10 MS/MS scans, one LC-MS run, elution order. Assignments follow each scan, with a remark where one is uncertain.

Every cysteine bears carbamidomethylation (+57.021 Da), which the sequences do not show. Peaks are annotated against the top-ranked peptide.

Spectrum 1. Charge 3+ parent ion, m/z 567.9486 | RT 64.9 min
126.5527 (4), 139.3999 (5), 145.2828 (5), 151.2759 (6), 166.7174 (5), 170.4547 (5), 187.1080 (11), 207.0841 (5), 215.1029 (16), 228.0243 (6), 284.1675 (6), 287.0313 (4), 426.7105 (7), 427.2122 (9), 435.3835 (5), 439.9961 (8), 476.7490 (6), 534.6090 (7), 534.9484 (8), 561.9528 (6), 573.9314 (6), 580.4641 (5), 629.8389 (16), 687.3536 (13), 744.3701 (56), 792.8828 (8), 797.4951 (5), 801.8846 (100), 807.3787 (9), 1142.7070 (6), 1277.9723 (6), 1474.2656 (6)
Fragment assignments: {"629.84": "y(10)++", "687.35": "y(11)++", "744.37": "y(12)++", "801.88": "y(13)++", "215.10": "b(2)+", "792.88": "y(13)-H2O++", "187.11": "a(2)+", "561.95": "parent-H2O+++"}
Sequence: VDNDKQALKDEAQK[Succinyl] (confidence 0.85)
Precursor error: +1.3 ppm

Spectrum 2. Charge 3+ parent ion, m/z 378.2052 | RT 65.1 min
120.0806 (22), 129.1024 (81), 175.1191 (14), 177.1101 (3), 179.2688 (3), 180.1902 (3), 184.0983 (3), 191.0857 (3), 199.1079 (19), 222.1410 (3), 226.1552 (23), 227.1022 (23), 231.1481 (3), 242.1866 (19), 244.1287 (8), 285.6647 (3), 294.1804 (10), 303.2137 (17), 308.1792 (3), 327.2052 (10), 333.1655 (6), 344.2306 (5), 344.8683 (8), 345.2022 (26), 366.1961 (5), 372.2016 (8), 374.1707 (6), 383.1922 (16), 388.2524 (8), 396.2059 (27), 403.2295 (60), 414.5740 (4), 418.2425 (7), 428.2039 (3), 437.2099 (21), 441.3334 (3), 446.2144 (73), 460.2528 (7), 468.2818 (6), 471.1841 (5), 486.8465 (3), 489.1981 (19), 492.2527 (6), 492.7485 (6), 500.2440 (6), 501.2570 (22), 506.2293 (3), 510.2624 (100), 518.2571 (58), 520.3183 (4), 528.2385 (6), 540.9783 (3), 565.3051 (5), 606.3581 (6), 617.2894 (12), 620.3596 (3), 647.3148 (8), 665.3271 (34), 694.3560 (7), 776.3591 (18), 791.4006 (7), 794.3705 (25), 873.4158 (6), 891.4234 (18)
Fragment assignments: {"175.12": "y(1)+", "403.23": "y(2)+", "518.26": "y(3)+", "665.33": "y(4)+", "333.17": "y(4)++", "794.37": "y(5)+", "891.42": "y(6)+", "446.21": "y(6)++", "510.26": "y(7)++", "242.19": "b(2)+", "468.28": "b(4)+", "308.18": "b(5)++", "500.24": "y(3)-H2O+", "647.31": "y(4)-H2O+", "776.36": "y(5)-H2O+", "873.42": "y(6)-H2O+", "437.21": "y(6)-H2O++", "501.26": "y(7)-H2O++", "372.20": "parent-H2O+++", "199.11": "int. PE-CO", "226.16": "int. KP", "227.10": "int. PE", "374.17": "int. PEF", "489.20": "int. PEFD", "120.08": "immonium F"}
Sequence: LKPEFDK[Succinyl]R (confidence 0.99)
Precursor error: +1.2 ppm

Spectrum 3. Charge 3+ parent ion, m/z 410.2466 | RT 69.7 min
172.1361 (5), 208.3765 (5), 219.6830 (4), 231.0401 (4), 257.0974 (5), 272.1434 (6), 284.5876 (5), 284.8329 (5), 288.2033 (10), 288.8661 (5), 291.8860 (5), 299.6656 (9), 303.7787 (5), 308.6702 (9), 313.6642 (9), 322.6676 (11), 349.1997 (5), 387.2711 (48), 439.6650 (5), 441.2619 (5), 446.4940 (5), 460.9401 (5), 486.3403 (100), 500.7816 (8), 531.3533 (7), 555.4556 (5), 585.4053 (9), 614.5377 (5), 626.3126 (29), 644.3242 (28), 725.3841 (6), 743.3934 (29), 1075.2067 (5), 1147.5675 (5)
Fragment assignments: {"288.20": "y(2)+", "387.27": "y(3)+", "486.34": "y(4)+", "585.41": "y(5)+", "272.14": "b(4)++", "644.32": "b(5)+", "322.67": "b(5)++", "743.39": "b(6)+", "626.31": "b(5)-H2O+", "313.66": "b(5)-H2O++", "725.38": "b(6)-H2O+"}
Sequence: KGEK[Succinyl]TVVVIR (confidence 0.75); K[Succinyl]GEKTVVVIR (confidence 0.25)

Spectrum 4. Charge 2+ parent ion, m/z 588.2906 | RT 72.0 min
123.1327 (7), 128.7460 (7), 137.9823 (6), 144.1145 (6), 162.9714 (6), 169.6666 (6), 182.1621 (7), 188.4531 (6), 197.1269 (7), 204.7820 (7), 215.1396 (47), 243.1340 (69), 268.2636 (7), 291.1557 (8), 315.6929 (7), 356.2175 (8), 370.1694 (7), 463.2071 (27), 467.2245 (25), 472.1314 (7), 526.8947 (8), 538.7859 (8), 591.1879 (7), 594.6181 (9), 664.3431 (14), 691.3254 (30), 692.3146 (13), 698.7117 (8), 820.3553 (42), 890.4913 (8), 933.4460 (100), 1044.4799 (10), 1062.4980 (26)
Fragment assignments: {"463.21": "y(3)+", "691.33": "y(4)+", "820.36": "y(5)+", "933.45": "y(6)+", "467.22": "y(6)++", "1062.50": "y(7)+", "243.13": "b(2)+", "356.22": "b(3)+", "1044.48": "y(7)-H2O+", "215.14": "a(2)+"}
Sequence: IELEK[Succinyl]CQR (confidence 0.99)
Precursor error: +1.2 ppm

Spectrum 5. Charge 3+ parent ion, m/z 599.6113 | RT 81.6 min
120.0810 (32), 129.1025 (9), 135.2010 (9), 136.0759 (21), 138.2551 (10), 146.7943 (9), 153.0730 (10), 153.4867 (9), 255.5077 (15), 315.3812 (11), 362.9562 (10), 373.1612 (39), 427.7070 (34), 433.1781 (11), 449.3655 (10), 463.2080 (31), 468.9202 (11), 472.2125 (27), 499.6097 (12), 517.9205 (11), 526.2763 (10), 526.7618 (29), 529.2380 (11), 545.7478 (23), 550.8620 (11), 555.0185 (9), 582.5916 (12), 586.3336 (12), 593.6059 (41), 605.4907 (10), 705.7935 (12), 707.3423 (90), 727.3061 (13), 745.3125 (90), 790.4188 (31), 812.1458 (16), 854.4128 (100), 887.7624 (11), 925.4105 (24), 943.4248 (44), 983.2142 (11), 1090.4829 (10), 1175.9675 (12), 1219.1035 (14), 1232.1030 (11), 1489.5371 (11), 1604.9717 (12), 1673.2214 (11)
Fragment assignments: {"707.34": "y(6)+", "854.41": "y(7)+", "427.71": "y(7)++", "526.76": "y(9)++", "529.24": "b(3)+", "745.31": "b(5)+", "373.16": "b(5)++", "943.42": "b(7)+", "472.21": "b(7)++", "1090.48": "b(8)+", "545.75": "b(8)++", "129.10": "y(1)-H2O+", "727.31": "b(5)-H2O+", "925.41": "b(7)-H2O+", "463.21": "b(7)-H2O++", "593.61": "parent-H2O+++", "433.18": "int. GM[Oxidation]DL", "120.08": "immonium F", "136.08": "immonium Y"}
Sequence: YK[Succinyl]HTDPTFGM[Oxidation]DLQK (confidence 0.90)
Precursor error: +1.9 ppm

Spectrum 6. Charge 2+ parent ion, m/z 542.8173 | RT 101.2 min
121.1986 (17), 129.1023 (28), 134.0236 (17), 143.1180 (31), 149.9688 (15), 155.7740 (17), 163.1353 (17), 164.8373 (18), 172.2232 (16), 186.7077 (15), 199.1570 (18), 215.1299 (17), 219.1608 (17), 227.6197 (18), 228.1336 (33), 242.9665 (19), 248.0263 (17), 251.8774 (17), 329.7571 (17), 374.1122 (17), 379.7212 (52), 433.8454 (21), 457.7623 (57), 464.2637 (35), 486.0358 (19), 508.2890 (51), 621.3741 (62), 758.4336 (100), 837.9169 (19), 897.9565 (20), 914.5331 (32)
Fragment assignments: {"508.29": "y(4)+", "621.37": "y(5)+", "758.43": "y(6)+", "379.72": "y(6)++", "914.53": "y(8)+", "457.76": "y(8)++", "228.13": "b(3)+", "464.26": "b(5)+", "143.12": "a(2)+"}
Sequence: GLGVHISFVR (confidence 0.99)
Precursor error: +1.0 ppm

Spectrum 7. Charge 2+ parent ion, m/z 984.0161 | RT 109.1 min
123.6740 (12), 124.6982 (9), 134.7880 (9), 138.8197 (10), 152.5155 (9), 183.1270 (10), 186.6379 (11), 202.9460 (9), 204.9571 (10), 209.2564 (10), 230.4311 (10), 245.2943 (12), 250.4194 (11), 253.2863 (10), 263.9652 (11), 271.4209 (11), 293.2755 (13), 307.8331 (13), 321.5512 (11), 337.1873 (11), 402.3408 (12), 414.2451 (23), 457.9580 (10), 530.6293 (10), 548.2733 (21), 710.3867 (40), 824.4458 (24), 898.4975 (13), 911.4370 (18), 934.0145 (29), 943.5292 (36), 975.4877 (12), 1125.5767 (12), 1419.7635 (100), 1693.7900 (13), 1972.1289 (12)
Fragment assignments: {"414.25": "y(4)+", "943.53": "y(9)+", "1419.76": "y(13)+", "710.39": "y(13)++", "824.45": "y(14)++", "548.27": "b(4)+", "911.44": "b(7)+", "1125.58": "b(9)+", "975.49": "parent-NH3++"}
Sequence: TAFK[Succinyl]PHELTESVLPAAR (confidence 0.90)
Precursor error: +0.8 ppm

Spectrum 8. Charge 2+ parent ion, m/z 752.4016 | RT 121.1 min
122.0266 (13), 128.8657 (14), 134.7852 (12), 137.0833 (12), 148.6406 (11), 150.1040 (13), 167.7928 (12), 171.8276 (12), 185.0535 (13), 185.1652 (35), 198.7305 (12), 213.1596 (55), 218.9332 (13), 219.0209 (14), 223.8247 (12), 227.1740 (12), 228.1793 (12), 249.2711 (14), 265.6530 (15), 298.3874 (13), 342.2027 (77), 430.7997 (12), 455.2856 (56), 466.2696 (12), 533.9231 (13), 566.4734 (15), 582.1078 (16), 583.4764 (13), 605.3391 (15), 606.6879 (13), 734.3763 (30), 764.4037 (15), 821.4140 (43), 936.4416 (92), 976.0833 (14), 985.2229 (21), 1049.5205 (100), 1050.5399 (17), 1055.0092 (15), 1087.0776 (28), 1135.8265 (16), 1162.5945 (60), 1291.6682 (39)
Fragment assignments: {"734.38": "y(5)+", "821.41": "y(6)+", "936.44": "y(7)+", "1049.52": "y(8)+", "1162.59": "y(9)+", "213.16": "b(2)+", "342.20": "b(3)+", "455.29": "b(4)+", "185.17": "a(2)+", "227.17": "int. LL"}
Sequence: VLELLDSPDFK[Succinyl]K (confidence 0.50); VLELLDSPDFKK[Succinyl] (confidence 0.45)

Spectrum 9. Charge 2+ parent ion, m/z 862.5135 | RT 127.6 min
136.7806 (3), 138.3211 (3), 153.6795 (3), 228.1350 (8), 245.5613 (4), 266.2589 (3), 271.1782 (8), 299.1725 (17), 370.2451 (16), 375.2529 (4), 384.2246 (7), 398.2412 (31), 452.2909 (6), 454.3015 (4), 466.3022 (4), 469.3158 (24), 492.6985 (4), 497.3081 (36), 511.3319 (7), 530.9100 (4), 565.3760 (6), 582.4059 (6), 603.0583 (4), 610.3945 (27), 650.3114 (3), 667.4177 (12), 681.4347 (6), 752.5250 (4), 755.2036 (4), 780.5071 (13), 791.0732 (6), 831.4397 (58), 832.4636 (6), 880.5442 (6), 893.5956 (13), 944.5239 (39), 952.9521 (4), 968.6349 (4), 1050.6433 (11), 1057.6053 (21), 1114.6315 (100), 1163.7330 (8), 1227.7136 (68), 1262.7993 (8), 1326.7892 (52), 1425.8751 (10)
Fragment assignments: {"831.44": "y(6)+", "944.52": "y(7)+", "1057.61": "y(8)+", "1114.63": "y(9)+", "1227.71": "y(10)+", "1326.79": "y(11)+", "1425.88": "y(12)+", "228.14": "b(3)+", "299.17": "b(4)+", "398.24": "b(5)+", "497.31": "b(6)+", "610.39": "b(7)+", "667.42": "b(8)+", "780.51": "b(9)+", "893.60": "b(10)+", "271.18": "y(2)-NH3+", "370.25": "a(5)+", "469.32": "a(6)+"}
Sequence: GLGAVVIGIIPK[Succinyl]M[Oxidation]AIR (confidence 0.99)
Precursor error: +3.4 ppm

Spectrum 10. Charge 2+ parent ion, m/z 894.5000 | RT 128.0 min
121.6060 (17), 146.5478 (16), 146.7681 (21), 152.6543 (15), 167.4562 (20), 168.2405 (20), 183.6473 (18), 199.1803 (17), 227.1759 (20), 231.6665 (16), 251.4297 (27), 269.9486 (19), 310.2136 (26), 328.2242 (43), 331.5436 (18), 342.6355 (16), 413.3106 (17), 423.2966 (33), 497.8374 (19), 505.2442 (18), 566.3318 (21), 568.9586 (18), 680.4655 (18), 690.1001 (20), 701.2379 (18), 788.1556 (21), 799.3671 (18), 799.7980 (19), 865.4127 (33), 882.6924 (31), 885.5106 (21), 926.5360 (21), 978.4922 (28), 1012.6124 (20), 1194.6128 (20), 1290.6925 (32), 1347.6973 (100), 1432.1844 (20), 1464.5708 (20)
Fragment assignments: {"865.41": "y(6)+", "978.49": "y(7)+", "1347.70": "y(11)+", "227.18": "b(2)+", "328.22": "b(3)+", "310.21": "b(3)-H2O+", "423.30": "b(4)-H2O+", "199.18": "a(2)+"}
Sequence: IITIGAQLLK[Succinyl]EEGFR (confidence 0.90)
Precursor error: +1.4 ppm

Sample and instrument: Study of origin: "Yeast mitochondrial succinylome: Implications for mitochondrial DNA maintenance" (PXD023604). The specimen is from Saccharomyces cerevisiae. The sample: material: mitochondria (mitoplasts); genotype: wild type; extract: anti-succinyllysine enrichment. Protease used: trypsin. MS2 spectra: HCD, acquired on LTQ Orbitrap Elite.